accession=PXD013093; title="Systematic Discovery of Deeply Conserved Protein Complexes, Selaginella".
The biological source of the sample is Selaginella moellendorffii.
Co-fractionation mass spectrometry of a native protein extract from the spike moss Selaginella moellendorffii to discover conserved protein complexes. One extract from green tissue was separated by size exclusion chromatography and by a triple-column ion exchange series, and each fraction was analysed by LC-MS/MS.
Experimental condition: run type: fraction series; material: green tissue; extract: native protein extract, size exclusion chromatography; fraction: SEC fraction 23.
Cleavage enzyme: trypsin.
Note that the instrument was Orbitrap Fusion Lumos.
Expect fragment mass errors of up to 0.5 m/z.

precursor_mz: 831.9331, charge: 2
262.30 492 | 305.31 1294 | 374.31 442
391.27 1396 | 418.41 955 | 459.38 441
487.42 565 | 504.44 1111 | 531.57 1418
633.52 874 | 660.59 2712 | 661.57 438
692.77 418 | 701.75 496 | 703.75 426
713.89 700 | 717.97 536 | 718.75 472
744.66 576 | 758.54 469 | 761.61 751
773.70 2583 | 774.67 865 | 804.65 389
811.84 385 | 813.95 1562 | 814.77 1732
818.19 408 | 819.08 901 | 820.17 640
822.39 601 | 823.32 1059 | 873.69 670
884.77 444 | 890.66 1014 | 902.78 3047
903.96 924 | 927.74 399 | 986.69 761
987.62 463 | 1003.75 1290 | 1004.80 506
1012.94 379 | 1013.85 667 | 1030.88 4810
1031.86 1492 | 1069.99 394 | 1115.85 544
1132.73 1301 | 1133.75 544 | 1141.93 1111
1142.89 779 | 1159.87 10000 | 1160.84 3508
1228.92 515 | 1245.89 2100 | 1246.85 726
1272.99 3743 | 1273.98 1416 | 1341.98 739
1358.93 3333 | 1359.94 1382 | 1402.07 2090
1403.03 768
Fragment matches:
b2 262.30
y3 305.31
b3-NH3 374.31
b3 391.27
y4 418.41
b4-NH3 487.42
b4 504.44
y5 531.57
b5 633.52
y6 660.59
y6 13C 661.57
y12(2+) 701.75
b6-NH3 744.66
y13(2+) 758.54
b6 761.61
y7 773.70
y7 13C 774.67
parent-H2O(2+) 823.32
b7-NH3 873.69
y8-H2O 884.77
b7 890.66
y8 902.78
y8 13C 903.96
b8-NH3 986.69
b8-NH3 13C 987.62
b8 1003.75
b8 13C 1004.80
y9-H2O 1012.94
y9-NH3 1013.85
y9 1030.88
y9 13C 1031.86
b9-NH3 1115.85
b9 1132.73
b9 13C 1133.75
y10-H2O 1141.93
y10 1159.87
y10 13C 1160.84
b10-NH3 1228.92
b10 1245.89
b10 13C 1246.85
y11 1272.99
y11 13C 1273.98
b11-NH3 1341.98
b11 1358.93
b11 13C 1359.94
y12 1402.07
y12 13C 1403.03
Sequence: FNEIEQELELLGTK
Posterior probability: 0.99
Modifications: none; Elemental formula: C74H119N17O26; Calculated mass: 1661.8512 Da; Mass error: +0.3 ppm; Matched intensity: 86%; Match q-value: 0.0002